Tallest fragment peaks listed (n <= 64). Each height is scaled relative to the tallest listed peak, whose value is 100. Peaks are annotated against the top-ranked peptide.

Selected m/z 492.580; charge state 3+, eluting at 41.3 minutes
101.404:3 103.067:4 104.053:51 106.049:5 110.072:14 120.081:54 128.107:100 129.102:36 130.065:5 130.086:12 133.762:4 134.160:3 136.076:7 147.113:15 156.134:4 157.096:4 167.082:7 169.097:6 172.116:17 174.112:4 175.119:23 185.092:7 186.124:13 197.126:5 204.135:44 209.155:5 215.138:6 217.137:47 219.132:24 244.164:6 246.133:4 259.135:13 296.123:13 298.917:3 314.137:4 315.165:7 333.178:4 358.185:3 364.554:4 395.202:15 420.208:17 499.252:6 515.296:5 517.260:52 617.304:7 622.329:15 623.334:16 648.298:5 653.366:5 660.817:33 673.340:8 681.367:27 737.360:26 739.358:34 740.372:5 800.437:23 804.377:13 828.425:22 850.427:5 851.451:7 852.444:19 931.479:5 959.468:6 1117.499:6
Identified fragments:
147.113	y1+
204.135	y2+
333.178	y3+
420.208	y4+
517.260	y5+
259.135	y5++
648.298	y6+
617.304	y11++
660.817	y12++
681.367	b6+
828.425	b7+
959.468	b8+
129.102	y1-H2O+
130.086	y1-NH3+
186.124	y2-H2O+
315.165	y3-H2O+
499.252	y5-H2O+
128.107	a1+
215.138	a2+
800.437	a7+
931.479	a8+
157.096	internal-PS-CO
167.082	internal-PS-H2O
169.097	internal-PA
185.092	internal-PS
296.123	internal-PSE-H2O
314.137	internal-PSE
358.185	internal-SNR
104.053	immonium M
120.081	immonium F
Top candidate: [Acetyl]-LSNRPAFMPSEGK
Estimated confidence: 0.65
Also possible: [Acetyl]-ISNRPAFMPSEGK [0.20]
Measured neutral mass: 1474.718 Da

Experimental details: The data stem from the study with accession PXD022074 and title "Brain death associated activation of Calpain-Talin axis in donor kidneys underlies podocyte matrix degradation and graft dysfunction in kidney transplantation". Sample organism: Homo sapiens. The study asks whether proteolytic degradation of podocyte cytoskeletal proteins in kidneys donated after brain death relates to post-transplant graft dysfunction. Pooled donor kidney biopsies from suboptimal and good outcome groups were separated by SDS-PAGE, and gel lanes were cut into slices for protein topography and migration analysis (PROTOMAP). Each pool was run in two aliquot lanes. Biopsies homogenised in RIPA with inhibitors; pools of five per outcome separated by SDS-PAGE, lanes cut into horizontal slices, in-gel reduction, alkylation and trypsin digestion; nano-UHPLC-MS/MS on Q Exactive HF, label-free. Sample details: run type: fraction series; material: kidney cortex biopsy, pooled; fraction: gel slice 07. Peptides were generated by digestion with trypsin. The spectra were recorded on Q Exactive HF.